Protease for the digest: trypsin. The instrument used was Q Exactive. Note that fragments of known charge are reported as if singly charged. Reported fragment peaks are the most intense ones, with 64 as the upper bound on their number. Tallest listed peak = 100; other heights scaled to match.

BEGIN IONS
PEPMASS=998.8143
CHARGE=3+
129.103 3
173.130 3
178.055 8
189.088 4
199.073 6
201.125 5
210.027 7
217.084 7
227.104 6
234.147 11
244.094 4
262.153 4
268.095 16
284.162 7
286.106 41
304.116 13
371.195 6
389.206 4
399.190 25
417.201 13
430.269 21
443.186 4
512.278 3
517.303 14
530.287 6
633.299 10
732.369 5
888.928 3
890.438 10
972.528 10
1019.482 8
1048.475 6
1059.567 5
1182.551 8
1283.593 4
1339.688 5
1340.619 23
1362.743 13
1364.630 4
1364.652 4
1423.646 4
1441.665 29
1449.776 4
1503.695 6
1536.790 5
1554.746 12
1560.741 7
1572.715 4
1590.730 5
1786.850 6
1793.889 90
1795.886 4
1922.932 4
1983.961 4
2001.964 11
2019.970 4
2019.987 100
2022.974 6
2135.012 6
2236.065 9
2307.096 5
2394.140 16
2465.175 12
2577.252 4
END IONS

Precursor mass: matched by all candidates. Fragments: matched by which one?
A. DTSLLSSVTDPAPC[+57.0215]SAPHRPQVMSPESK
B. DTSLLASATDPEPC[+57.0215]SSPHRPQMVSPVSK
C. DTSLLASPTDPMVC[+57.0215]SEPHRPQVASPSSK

DTSLLASATDPEPC[+57.0215]SSPHRPQMVSPVSK, labeled B. Matched ions (b and y): 8 for A, 17 for B and 9 for C.

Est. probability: 0.99
Peak assignments: 234.147 -> y2 | 430.269 -> y4 | 517.303 -> y5 | 972.528 -> y9 | 1362.743 -> y12 | 1449.776 -> y13 | 1793.889 -> y16 | 1922.932 -> y17 | 2019.987 -> y18 | 2135.012 -> y19 | 2236.065 -> y20 | 2307.096 -> y21 | 2394.140 -> y22 | 2465.175 -> y23 | 217.084 -> b2 | 304.116 -> b3 | 417.201 -> b4 | 530.287 -> b5 | 129.103 -> y1-H2O | 888.928 -> y16-NH3++ | 2001.964 -> y18-H2O | 199.073 -> b2-H2O | 286.106 -> b3-H2O | 399.190 -> b4-H2O | 512.278 -> b5-H2O | 189.088 -> a2 | 389.206 -> a4 | 173.130 -> internal SL-CO | 201.125 -> internal SL | 227.104 -> internal PE | 284.162 -> internal VSP | 371.195 -> internal SPVS